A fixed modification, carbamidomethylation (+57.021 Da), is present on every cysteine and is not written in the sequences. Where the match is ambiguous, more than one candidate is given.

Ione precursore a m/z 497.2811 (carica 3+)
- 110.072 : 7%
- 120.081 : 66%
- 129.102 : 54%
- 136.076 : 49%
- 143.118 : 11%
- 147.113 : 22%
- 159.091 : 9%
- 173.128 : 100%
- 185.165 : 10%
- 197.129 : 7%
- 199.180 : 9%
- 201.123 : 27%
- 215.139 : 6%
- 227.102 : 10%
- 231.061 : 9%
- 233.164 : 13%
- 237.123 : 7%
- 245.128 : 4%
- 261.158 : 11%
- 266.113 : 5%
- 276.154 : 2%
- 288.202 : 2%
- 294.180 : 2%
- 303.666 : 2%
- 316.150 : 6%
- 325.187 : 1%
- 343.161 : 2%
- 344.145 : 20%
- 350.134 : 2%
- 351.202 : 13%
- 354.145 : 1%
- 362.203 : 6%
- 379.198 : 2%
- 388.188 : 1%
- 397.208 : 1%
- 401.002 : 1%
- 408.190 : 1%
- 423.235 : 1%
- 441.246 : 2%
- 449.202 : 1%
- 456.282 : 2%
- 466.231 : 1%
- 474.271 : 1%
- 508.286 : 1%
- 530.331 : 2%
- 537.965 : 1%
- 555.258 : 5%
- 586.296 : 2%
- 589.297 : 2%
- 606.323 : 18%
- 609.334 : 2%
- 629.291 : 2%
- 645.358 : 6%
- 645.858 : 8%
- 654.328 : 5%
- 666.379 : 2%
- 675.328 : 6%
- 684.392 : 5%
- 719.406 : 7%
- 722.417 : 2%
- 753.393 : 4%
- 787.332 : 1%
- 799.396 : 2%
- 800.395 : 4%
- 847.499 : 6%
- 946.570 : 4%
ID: SIDDIVKLPFTNK
Chance of being right: 99%
Other contenders: none close
Chemical formula: C68H112N16O21; Calculated mass: 1488.8188 Da; Bonds covered: 10 of 12; Order not shown by the fragments: S1-I2, P9-F10
Fragment annotation:
- 120.081: imm. F
- 129.102: y1-H2O+
- 147.113: y1+
- 173.128: a2+
- 201.123: b2+
- 231.061: internal DD
- 245.128: internal PF
- 261.158: y2+
- 303.666: y5++
- 316.150: b3+
- 344.145: internal IDD
- 351.202: y6-H2O++
- 362.203: y3+
- 456.282: internal DIVK
- 530.331: y9++
- 589.297: y5-NH3+
- 606.323: y5+
- 645.358: y11++
- 645.858: y11++ M+1
- 719.406: y6+
- 847.499: y7+
- 946.570: y8+

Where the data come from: Enzymatic digestion was performed using trypsin. Measurements were performed with Q Exactive HF as the instrument.